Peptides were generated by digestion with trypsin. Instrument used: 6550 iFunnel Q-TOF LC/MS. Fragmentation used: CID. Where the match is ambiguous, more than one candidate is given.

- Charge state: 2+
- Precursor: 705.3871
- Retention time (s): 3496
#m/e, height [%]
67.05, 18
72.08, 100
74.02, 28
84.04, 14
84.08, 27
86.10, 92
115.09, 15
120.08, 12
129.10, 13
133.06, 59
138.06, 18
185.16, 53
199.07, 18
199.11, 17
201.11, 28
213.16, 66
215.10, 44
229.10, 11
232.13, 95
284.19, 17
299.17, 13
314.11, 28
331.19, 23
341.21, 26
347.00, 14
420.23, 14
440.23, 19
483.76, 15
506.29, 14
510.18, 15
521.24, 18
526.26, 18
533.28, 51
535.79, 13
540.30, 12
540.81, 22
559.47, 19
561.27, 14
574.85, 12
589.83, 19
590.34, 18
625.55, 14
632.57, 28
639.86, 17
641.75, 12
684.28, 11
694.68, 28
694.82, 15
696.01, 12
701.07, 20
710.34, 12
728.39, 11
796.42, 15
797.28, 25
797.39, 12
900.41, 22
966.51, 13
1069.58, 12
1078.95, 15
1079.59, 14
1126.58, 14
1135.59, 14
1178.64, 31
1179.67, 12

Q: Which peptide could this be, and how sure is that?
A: VIAGPGDKPMIVVN (90%)

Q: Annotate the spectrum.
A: 72.08 immonium V | 84.08 immonium K-NH3 | 86.10 immonium L/I | 133.06 y1 | 185.16 a2 | 213.16 b2 | 215.10 y2-NH3 | 229.10 PM internal | 232.13 y2 | 284.19 b3 | 331.19 y3 | 341.21 b4 | 483.76 b10++ | 540.30 b11++ | 589.83 b12++ | 966.51 b10 | 1069.58 y10 | 1079.59 b11 | 1126.58 y11 | 1178.64 b12

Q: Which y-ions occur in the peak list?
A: y1, y2, y3, y10 and y11.

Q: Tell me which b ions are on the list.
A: b2, b3, b4, b10, b11 and b12.

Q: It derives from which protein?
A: Heat shock cognate 70 kDa protein (L484_025201, W9RUB0, Morus notabilis), residues 97 to 110 (other genes whose proteins hold it: 1).

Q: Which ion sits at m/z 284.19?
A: The peak at m/z 284.19 belongs to b3, i.e. the first 3 residues (VIA), charge 1+.